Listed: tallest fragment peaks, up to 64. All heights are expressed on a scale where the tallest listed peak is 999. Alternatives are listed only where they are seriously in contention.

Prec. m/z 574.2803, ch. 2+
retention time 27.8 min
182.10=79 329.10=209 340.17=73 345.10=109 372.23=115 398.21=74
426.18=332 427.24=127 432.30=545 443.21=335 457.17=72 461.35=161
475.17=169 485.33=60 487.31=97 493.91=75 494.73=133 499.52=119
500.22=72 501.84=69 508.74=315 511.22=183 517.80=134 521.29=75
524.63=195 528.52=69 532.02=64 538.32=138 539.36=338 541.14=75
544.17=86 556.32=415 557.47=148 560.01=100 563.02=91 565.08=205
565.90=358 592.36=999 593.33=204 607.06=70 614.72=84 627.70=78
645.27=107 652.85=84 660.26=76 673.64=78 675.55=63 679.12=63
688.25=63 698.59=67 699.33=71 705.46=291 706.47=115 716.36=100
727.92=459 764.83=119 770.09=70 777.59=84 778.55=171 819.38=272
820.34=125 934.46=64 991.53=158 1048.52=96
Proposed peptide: VGGDNLC[+57.0215]SGRL
P(correct): 99%
Alternatives: -
Modified residues: carbamidomethylation on C7
Chemical formula: C45H78N16O17S
Mass error: +0.8 ppm
Backbone bonds with an ion: 8 of 10
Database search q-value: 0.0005
Taxon: Homo sapiens
Residues whose order the peaks leave open: S8-R10
What each peak is:
182.10=79(n/a) 329.10=209(b4) 340.17=73(n/a) 345.10=109(n/a) 372.23=115(n/a) 398.21=74(n/a)
426.18=332(b5-NH3) 427.24=127(b5-NH3 13C) 432.30=545(y4) 443.21=335(b5) 457.17=72(n/a) 461.35=161(n/a)
475.17=169(n/a) 485.33=60(n/a) 487.31=97(n/a) 493.91=75(n/a) 494.73=133(n/a) 499.52=119(n/a)
500.22=72(n/a) 501.84=69(n/a) 508.74=315(b10++) 511.22=183(n/a) 517.80=134(n/a) 521.29=75(n/a)
524.63=195(n/a) 528.52=69(n/a) 532.02=64(n/a) 538.32=138(b6-H2O) 539.36=338(n/a) 541.14=75(n/a)
544.17=86(n/a) 556.32=415(b6) 557.47=148(b6 13C) 560.01=100(n/a) 563.02=91(n/a) 565.08=205(n/a)
565.90=358(n/a) 592.36=999(y5) 593.33=204(y5 13C) 607.06=70(n/a) 614.72=84(n/a) 627.70=78(n/a)
645.27=107(n/a) 652.85=84(n/a) 660.26=76(n/a) 673.64=78(n/a) 675.55=63(n/a) 679.12=63(n/a)
688.25=63(n/a) 698.59=67(n/a) 699.33=71(b7-NH3) 705.46=291(y6) 706.47=115(y6 13C) 716.36=100(b7)
727.92=459(n/a) 764.83=119(n/a) 770.09=70(n/a) 777.59=84(n/a) 778.55=171(n/a) 819.38=272(y7)
820.34=125(y7 13C) 934.46=64(y8) 991.53=158(y9) 1048.52=96(y10)

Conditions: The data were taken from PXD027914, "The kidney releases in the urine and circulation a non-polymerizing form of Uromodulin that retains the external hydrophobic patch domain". Species: Homo sapiens. The protease used was chymotrypsin. Fragmentation: CID. Fragment m/z values are accurate only to about 0.5.